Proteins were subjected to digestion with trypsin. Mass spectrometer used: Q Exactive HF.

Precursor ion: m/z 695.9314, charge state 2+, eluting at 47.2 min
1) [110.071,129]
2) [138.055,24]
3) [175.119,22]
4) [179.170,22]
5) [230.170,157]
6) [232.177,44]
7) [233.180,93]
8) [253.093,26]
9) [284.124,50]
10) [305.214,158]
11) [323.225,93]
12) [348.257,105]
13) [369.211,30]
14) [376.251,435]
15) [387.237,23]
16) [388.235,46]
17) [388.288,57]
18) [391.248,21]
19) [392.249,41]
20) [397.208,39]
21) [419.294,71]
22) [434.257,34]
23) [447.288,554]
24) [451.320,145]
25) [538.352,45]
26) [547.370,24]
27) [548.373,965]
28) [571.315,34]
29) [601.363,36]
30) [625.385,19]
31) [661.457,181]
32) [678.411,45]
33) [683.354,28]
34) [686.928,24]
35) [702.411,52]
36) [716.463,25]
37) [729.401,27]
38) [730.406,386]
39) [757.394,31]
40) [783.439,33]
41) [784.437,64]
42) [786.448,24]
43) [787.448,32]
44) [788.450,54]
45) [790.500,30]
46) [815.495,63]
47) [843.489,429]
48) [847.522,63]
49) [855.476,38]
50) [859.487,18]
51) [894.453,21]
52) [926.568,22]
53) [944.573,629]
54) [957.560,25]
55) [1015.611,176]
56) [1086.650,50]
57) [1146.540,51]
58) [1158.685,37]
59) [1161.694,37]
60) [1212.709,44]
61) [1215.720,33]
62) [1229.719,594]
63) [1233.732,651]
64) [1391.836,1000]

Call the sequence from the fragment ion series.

For precursor m/z 695.9314 and charge 2+: neutral mass 1389.848 Da.

y series, read from the C-terminus, starting from water plus a proton (19.018):
y1 451.320: +432.302 = K(+304.21)
y2 548.373: +97.053 = P
y3 661.457: +113.084 = L/I
y4 790.500: +129.043 = E
y5 847.522: +57.022 = G
y6 944.573: +97.051 = P
y7 1015.611: +71.038 = A
Difference between MH+ and the last y ion: 375.24 = A with the terminal +304.21

From the N-terminus, the b series, with one proton (1.007) as its origin:
b1 376.251: +375.244 = A with the terminal +304.21
b2 447.288: +71.037 = A
b4 601.363: +154.075 = possibly G + P (order not shown)
b5 730.406: +129.043 = E
b6 843.489: +113.083 = L/I
Delta mass, final b ion to full peptide (MH+ minus water): 529.36 = possibly K(+304.21) + P (order not shown)

The spectrum matches (+304.21)-AAPGELPK(+304.21), whose calculated mass is 1389.848 Da. The steps do not tell L from I, so the letters chosen there are not shown by the ladders.

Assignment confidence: 99%
Fragment matches: 451.320 y1, 548.373 y2, 661.457 y3, 790.500 y4, 847.522 y5, 944.573 y6, 1015.611 y7, 376.251 b1, 447.288 b2, 601.363 b4, 730.406 b5, 843.489 b6, 387.237 y4-NH3^2, 926.568 y6-H2O, 348.257 a1, 419.294 a2, 702.411 a5, 815.495 a6, 686.928 precursor-H2O^2, 284.124 PGE internal, 397.208 PGEL internal, 305.214 tag ion